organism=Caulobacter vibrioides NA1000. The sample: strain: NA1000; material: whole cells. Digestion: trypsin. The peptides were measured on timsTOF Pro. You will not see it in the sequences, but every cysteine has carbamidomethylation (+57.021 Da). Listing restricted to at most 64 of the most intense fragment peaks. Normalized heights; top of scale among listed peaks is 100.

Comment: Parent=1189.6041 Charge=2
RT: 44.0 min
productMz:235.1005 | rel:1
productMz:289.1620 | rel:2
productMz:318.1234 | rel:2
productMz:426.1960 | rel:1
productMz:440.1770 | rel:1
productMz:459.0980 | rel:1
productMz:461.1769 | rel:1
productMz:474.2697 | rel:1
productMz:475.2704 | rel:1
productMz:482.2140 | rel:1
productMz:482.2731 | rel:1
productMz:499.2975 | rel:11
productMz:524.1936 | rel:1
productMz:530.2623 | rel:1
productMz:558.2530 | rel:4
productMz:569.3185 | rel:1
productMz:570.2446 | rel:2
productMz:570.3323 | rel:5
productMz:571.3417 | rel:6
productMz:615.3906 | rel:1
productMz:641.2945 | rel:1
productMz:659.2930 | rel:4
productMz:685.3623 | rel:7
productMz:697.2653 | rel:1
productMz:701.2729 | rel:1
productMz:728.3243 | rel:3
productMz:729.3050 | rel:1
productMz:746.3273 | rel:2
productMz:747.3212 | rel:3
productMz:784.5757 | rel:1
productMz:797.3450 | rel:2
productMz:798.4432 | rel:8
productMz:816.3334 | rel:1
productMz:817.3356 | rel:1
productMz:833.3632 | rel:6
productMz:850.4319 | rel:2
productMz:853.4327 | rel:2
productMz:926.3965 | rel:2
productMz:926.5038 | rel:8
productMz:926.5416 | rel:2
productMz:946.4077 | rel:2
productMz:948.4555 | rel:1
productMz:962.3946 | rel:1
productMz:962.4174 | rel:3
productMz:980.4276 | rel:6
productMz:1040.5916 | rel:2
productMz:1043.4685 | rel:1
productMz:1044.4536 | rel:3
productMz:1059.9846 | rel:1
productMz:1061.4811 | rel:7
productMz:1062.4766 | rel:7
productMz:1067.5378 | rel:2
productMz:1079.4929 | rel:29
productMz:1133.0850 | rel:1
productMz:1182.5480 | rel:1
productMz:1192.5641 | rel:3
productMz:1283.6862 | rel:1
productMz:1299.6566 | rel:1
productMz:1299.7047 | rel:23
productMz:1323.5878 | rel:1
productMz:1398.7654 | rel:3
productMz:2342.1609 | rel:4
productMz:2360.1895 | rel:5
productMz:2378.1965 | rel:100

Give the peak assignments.
2378.1965  precursor
1079.4929  b10
1299.7047  y11
499.2975  y4
798.4432  y7
926.5038  y8
1062.4766  b10-17
1061.4811  b10-18
685.3623  y6
980.4276  b9
833.3632  b8
570.3323  y5
558.2530  b5
659.2930  b6
1398.7654  y12
962.4174  b9-18
728.3243  b7-18
289.1620  y2
746.3273  b7
1067.5378  y19-17^2+
641.2945  b6-18
729.3050  b7-17
440.1770  b4-17
816.3334  b8-17
482.2731  y4-17

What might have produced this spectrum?
NLNDTTSSFVPYIQIDAPINR, probability 99%